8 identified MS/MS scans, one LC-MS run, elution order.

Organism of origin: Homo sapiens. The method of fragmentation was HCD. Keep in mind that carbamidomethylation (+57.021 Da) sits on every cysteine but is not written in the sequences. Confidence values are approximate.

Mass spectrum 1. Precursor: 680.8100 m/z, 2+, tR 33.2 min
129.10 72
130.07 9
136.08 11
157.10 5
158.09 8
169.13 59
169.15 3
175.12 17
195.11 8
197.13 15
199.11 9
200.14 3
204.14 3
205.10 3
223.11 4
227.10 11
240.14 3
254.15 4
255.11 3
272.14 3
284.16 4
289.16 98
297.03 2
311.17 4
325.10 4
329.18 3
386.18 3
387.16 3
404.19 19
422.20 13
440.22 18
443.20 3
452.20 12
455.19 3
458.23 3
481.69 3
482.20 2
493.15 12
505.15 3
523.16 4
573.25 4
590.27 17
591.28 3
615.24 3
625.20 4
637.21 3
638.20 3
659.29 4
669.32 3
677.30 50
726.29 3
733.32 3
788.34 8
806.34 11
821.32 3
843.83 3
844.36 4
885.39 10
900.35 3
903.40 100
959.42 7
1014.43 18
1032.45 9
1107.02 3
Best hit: EAKEPESWDGGR
Match probability: 99%
Modifications: none
Bond coverage: 8 of 11
Marked peaks: 158.09: y1-NH3, 175.12: y1, 199.11: internal EP-CO, 200.14: internal AK, 227.10: internal EP, 272.14: y3-NH3, 289.16: y3, 311.17: b3-H2O, 329.18: b3, 386.18: b7++, 387.16: y4-NH3, 404.19: y4, 440.22: b4-H2O, 443.20: y8-H2O++, 452.20: y8++, 458.23: b4, 590.27: y5, 659.29: y6-H2O, 677.30: y6, 788.34: y7-H2O, 806.34: y7, 885.39: y8-H2O, 903.40: y8, 1014.43: y9-H2O, 1032.45: y9

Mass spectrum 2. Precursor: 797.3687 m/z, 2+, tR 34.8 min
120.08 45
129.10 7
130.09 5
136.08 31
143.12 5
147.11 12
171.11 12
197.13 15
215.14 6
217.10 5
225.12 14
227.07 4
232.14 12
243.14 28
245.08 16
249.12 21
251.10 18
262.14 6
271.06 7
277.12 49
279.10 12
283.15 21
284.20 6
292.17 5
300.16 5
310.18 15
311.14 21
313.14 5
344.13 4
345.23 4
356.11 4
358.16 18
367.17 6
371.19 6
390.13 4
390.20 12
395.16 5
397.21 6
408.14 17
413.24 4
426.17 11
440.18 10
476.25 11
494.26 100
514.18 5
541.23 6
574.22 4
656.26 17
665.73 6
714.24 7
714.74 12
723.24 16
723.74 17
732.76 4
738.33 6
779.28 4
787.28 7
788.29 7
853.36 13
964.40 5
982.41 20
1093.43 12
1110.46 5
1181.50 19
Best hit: LGLEAQEDEDPSYK
Match probability: 99%
Modifications: none
Bond coverage: 11 of 13
Marked peaks: 129.10: y1-H2O, 130.09: y1-NH3, 136.08: immonium Y, 143.12: a2, 147.11: y1, 171.11: b2, 284.20: b3, 292.17: y2-H2O, 300.16: internal GLE, 310.18: y2, 371.19: internal GLEA, 397.21: y3, 413.24: b4, 476.25: y4-H2O, 494.26: y4, 738.33: y6, 853.36: y7, 982.41: y8, 1093.43: y9-NH3, 1110.46: y9, 1181.50: y10

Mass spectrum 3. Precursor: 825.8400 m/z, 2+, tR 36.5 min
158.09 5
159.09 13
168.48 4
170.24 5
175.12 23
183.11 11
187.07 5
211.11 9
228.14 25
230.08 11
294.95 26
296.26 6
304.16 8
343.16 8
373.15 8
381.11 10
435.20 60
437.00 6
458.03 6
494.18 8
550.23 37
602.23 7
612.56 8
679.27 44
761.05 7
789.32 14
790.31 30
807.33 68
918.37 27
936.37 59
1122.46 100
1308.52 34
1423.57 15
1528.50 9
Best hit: LNDGEWEQEDMER
Match probability: 99%
Modifications: none
Bond coverage: 10 of 12
Marked peaks: 158.09: y1-NH3, 159.09: immonium W, 175.12: y1, 187.07: internal GE, 211.11: b2-NH3, 228.14: b2, 230.08: internal ND, 304.16: y2, 343.16: b3, 373.15: internal GEW, 435.20: y3, 550.23: y4, 679.27: y5, 789.32: y6-H2O, 790.31: y6-NH3, 807.33: y6, 918.37: y7-H2O, 936.37: y7, 1122.46: y8, 1308.52: y10

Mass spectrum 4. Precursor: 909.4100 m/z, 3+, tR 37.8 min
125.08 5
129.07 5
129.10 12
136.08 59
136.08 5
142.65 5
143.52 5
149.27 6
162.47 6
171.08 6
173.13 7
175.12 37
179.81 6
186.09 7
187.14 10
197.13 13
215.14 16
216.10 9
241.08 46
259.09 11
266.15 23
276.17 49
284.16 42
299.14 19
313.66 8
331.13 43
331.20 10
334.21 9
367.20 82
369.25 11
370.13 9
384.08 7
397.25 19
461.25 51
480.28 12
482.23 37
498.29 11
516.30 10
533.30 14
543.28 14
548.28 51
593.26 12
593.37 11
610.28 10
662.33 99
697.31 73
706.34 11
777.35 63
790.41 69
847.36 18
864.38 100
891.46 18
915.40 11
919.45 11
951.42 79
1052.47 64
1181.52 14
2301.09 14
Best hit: LTSLTLGSGQAEEEEETSSDNSGQTR
Match probability: 90%
Modifications: none
Bond coverage: 12 of 25
Marked peaks: 175.12: y1, 186.09: internal GQ, 187.14: a2, 197.13: b2-H2O, 215.14: b2, 241.08: internal EE-H2O, 259.09: internal EE, 276.17: y2, 284.16: b3-H2O, 397.25: b4-H2O, 461.25: y4, 498.29: b5-H2O, 516.30: b5, 548.28: y5, 662.33: y6, 777.35: y7, 847.36: y8-NH3, 864.38: y8, 951.42: y9, 1052.47: y10, 1181.52: y11

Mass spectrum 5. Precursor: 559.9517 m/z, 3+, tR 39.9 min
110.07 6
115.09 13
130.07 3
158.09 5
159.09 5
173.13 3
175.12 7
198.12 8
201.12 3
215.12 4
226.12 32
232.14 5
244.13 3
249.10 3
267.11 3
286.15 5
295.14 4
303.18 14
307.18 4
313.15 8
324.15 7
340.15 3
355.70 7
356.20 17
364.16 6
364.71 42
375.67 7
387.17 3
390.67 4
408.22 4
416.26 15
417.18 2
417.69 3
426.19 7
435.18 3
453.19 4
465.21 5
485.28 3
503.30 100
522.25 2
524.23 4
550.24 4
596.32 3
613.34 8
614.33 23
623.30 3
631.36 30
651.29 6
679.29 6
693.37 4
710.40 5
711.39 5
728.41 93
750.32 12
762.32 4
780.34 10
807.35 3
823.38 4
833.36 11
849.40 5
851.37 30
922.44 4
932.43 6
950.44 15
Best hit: TPEHWEAVPQSLAGR
Match probability: 99%
Modifications: none
Bond coverage: 11 of 14
Marked peaks: 110.07: immonium H, 158.09: y1-NH3, 159.09: immonium W, 173.13: internal SL-CO, 175.12: y1, 198.12: internal PQ-CO, 201.12: internal SL, 215.12: y2-NH3, 226.12: internal PQ, 232.14: y2, 249.10: internal EH-H2O, 267.11: internal EH, 286.15: y3-NH3, 295.14: internal PQS-H2O, 303.18: y3, 307.18: y6-H2O++, 313.15: internal PQS, 324.15: internal HW, 355.70: y7-H2O++, 356.20: y7-NH3++, 364.16: internal PEH, 364.71: y7++, 387.17: internal WEA, 390.67: b6++, 416.26: y4, 417.18: b7-H2O++, 426.19: b7++, 435.18: internal EHW-H2O, 453.19: internal EHW, 465.21: b4, 485.28: y5-H2O, 503.30: y5, 524.23: internal HWEA, 550.24: internal PEHW, 613.34: y6-H2O, 614.33: y6-NH3, 623.30: a5, 631.36: y6, 651.29: b5, 679.29: internal PEHWE, 710.40: y7-H2O, 728.41: y7, 750.32: internal PEHWEA, 762.32: b6-H2O, 780.34: b6, 823.38: a7, 833.36: b7-H2O, 851.37: b7, 932.43: b8-H2O, 950.44: b8

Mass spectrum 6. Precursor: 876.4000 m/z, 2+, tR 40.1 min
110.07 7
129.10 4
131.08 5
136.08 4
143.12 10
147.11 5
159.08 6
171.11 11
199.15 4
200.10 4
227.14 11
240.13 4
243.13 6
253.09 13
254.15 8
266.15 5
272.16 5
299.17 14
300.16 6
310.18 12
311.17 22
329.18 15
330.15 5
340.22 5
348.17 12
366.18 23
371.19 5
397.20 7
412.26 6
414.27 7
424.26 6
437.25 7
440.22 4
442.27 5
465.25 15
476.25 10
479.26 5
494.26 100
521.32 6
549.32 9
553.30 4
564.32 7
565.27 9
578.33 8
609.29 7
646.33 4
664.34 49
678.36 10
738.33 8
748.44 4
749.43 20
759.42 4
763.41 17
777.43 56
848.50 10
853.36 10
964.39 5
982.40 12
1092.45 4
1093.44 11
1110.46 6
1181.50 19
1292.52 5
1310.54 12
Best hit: SALGLEAQEDEDPSYK
Match probability: 90%
Modifications: none
Bond coverage: 14 of 15
Marked peaks: 129.10: y1-H2O, 131.08: a2, 136.08: immonium Y, 143.12: internal LG-CO, 147.11: y1, 159.08: b2, 171.11: internal LG, 200.10: internal AQ, 243.13: internal LE, 254.15: b3-H2O, 272.16: b3, 300.16: internal GLE, 310.18: y2, 311.17: b4-H2O, 329.18: b4, 371.19: internal GLEA, 397.20: y3, 414.27: a5, 424.26: b5-H2O, 442.27: b5, 476.25: y4-H2O, 494.26: y4, 553.30: b6-H2O, 609.29: y5, 738.33: y6, 853.36: y7, 964.39: y8-H2O, 982.40: y8, 1092.45: y9-H2O, 1093.44: y9-NH3, 1110.46: y9, 1181.50: y10, 1292.52: y11-H2O, 1310.54: y11

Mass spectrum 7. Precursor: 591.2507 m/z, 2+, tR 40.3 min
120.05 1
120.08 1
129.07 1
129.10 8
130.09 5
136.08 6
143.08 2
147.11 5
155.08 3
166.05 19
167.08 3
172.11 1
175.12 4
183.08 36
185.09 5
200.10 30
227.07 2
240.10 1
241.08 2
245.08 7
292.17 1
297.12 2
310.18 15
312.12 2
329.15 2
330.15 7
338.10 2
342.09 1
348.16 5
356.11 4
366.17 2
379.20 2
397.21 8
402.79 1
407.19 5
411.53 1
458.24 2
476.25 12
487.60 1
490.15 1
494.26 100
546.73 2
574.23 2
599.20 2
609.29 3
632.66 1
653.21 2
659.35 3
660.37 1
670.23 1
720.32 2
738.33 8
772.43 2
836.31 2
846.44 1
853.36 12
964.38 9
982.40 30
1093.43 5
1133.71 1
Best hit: AQEDEDPSYK
Match probability: 99%
Modifications: none
Bond coverage: 8 of 9
Marked peaks: 129.10: y1-H2O, 130.09: y1-NH3, 136.08: immonium Y, 147.11: y1, 167.08: internal PS-H2O, 172.11: a2, 183.08: b2-NH3, 185.09: internal PS, 200.10: b2, 227.07: internal ED-H2O, 245.08: internal ED, 292.17: y2-H2O, 310.18: y2, 312.12: b3-NH3, 329.15: b3, 330.15: internal PSY-H2O, 348.16: internal PSY, 379.20: y3-H2O, 397.21: y3, 476.25: y4-H2O, 494.26: y4, 546.73: y9-H2O++, 609.29: y5, 670.23: b6-H2O, 720.32: y6-H2O, 738.33: y6, 853.36: y7, 964.38: y8-H2O, 982.40: y8, 1093.43: y9-NH3

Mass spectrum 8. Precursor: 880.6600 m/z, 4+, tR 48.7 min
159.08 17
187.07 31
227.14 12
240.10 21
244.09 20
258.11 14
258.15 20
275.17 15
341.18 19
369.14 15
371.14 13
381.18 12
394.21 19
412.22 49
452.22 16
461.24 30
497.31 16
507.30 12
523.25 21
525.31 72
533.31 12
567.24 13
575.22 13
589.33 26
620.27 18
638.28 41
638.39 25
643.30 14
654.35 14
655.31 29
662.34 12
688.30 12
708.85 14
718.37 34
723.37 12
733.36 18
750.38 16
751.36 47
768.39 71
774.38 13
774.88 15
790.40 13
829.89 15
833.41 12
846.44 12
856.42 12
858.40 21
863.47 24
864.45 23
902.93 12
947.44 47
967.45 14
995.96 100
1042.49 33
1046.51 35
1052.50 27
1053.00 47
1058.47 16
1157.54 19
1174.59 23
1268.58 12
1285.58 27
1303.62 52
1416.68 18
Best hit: EGTLREDVCADGLLGEEQMIEQVNDEKGEQK
Match probability: 99%
Modifications: only the fixed ones
Bond coverage: 16 of 30
Marked peaks: 159.08: a2, 187.07: b2, 240.10: internal EQ-H2O, 244.09: internal ADG, 258.11: internal EQ, 258.15: y2-NH3, 275.17: y2, 461.24: y4, 589.33: y5, 708.85: y12++, 718.37: y6, 774.38: y13++, 774.88: y13++ isotope, 829.89: y14-NH3++, 833.41: y7, 858.40: b16++, 902.93: y15++, 947.44: y8, 967.45: y16++, 995.96: y17++, 1046.51: y9, 1052.50: y18++, 1053.00: y18++ isotope, 1157.54: y10-NH3, 1174.59: y10, 1303.62: y11, 1416.68: y12